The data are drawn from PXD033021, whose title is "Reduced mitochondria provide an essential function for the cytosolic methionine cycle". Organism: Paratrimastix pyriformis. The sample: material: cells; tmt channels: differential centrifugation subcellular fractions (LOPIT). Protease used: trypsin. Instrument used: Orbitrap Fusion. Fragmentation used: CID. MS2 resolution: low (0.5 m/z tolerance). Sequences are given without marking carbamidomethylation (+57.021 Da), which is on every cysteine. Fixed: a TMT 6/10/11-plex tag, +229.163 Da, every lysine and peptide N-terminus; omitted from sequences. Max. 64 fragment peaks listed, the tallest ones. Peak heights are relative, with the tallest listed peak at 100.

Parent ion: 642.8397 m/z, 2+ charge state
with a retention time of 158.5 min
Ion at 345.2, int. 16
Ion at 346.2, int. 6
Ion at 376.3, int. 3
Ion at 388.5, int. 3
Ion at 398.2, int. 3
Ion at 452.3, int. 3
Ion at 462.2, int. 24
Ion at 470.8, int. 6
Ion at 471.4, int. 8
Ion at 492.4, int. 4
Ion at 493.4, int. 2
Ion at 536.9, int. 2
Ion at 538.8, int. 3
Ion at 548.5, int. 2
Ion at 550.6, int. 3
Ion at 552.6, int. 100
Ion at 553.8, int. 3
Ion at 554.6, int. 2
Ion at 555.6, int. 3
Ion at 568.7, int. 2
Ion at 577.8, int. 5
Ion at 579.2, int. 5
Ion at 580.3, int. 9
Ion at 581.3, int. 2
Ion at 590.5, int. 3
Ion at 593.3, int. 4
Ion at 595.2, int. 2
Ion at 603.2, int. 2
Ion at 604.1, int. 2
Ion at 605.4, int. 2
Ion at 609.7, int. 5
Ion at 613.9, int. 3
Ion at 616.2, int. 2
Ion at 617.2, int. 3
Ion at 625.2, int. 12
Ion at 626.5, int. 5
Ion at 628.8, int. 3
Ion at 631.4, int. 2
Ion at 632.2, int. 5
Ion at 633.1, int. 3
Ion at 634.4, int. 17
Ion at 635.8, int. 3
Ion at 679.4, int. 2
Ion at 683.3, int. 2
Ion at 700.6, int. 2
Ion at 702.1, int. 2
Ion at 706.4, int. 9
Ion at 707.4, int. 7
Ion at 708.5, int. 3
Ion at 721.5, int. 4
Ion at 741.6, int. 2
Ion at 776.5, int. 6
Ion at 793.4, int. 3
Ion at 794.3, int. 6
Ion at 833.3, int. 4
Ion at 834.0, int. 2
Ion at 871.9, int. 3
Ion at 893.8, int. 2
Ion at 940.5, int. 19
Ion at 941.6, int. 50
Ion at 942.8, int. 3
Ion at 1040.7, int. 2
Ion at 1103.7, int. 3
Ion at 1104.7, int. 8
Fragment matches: {"y2": 345.2, "y4": 579.2, "b3": 593.3, "b4": 706.4, "b5": 793.4, "b6": 940.5, "b7": 1103.7, "b2-H2O": 462.2, "a2": 452.3}
Top candidate: YSLISFYY
Posterior probability: 0.98
Runners-up: nothing close
Modified residues: only the fixed ones
Elemental formula: C62[13C]4H90N9[15N]O16
Explained intensity: 20%
Bond coverage: 5 of 7
From protein: Maltase (PAPYR_2976, A0ABQ8UVG1)
Protein positions: 620-627
Species: Paratrimastix pyriformis
Precursor neutral mass: 1283.665 Da
Peptide ends: one end was not made by the enzyme